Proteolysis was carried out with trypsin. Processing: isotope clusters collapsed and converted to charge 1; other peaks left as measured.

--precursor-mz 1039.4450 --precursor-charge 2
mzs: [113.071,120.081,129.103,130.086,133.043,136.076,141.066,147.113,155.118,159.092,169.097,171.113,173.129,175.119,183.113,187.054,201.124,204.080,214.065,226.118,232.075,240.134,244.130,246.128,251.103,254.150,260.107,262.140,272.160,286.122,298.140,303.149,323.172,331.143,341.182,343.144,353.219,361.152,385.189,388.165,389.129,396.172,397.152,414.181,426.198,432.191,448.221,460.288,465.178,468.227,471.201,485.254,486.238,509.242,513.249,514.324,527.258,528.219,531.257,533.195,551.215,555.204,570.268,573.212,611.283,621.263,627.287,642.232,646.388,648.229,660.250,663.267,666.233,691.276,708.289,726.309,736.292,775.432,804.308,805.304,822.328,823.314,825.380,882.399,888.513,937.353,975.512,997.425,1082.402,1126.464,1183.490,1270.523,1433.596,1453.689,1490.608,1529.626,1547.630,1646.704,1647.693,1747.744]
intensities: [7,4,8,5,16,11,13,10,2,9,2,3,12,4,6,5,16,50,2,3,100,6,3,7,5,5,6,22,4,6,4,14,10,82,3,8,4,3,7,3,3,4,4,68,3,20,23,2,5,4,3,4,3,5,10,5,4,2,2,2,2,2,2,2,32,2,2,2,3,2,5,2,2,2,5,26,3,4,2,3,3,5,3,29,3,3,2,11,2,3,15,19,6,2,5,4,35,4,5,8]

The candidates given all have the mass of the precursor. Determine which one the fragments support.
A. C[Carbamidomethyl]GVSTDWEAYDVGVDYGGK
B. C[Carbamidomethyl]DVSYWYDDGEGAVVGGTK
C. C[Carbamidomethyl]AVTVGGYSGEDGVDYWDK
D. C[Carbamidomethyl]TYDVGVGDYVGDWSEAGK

Candidate C, C[Carbamidomethyl]AVTVGGYSGEDGVDYWDK.

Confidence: 99%
Fragment assignments:
- y1-H2O, 129.103
- y1-NH3, 130.086
- a1, 133.043
- Imm-Y, 136.076
- y1, 147.113
- Imm-W, 159.092
- internal AV, 171.113
- internal VT-CO, 173.129
- internal VT-H2O, 183.113
- internal VT, 201.124
- a2, 204.080
- b2-H2O, 214.065
- b2, 232.075
- y2-H2O, 244.130
- internal YS, 251.103
- internal AVT-H2O, 254.150
- y2, 262.140
- internal AVT, 272.160
- a3, 303.149
- b3, 331.143
- internal SGED, 389.129
- b4-H2O, 414.181
- b4, 432.191
- y3, 448.221
- internal DYW, 465.178
- b5-H2O, 513.249
- b5, 531.257
- b6-H2O, 570.268
- y4, 611.283
- b7-H2O, 627.287
- y5, 726.309
- y6, 825.380
- y7, 882.399
- y8, 997.425
- y9, 1126.464
- y10, 1183.490
- y11, 1270.523
- y12, 1433.596
- y13, 1490.608
- y14-H2O, 1529.626
- y14, 1547.630
- y15, 1646.704
- y15 isotope, 1647.693
- y16, 1747.744